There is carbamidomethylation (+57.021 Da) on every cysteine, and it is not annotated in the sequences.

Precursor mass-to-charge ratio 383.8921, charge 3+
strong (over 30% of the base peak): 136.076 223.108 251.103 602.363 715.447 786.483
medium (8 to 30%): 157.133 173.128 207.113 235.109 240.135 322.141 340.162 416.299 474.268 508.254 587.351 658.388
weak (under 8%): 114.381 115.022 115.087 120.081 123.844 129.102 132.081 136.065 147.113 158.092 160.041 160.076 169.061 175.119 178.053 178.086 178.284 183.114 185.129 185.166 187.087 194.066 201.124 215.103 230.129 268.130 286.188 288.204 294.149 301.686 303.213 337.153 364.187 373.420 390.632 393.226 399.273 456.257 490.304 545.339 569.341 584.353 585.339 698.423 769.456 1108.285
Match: ISYALGEIRK
How sure: confident
Lower-ranked matches: none
Modified residues: none
Calculated monoisotopic mass: 1148.6554 Da
Precursor error: -0.8 ppm
Matched intensity: 74%
Bond coverage: 8 of 9
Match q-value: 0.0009
Source protein: QKR58E-1 (qkr58E-1, O44435)
Position in protein: 201-210
What each peak is:
129.102 y1-18
136.076 Y immonium
147.113 y1
157.133 int. AL-28
173.128 a2
183.114 b2-18
185.129 int. AL
201.124 b2
207.113 int. YA-28
223.108 int. SY-28
235.109 int. YA
251.103 int. SY
286.188 y2-17
301.686 y5^2
303.213 y2
322.141 int. SYA
364.187 b3
399.273 y3-17
416.299 y3
456.257 int. GEIR
545.339 y4
584.353 y5-18
585.339 y5-17
602.363 y5
698.423 y6-17
715.447 y6
769.456 y7-17
786.483 y7

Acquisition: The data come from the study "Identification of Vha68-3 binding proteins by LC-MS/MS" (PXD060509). Organism of origin: Drosophila melanogaster. Experimental condition: strain: S2 cell line; material: cells; extract: anti-HA immunoprecipitate, in-gel digest. Proteins were cut into peptides with trypsin. The measurements were made on Orbitrap Fusion Lumos. Charge deconvolution was applied to those fragments whose charge was readable.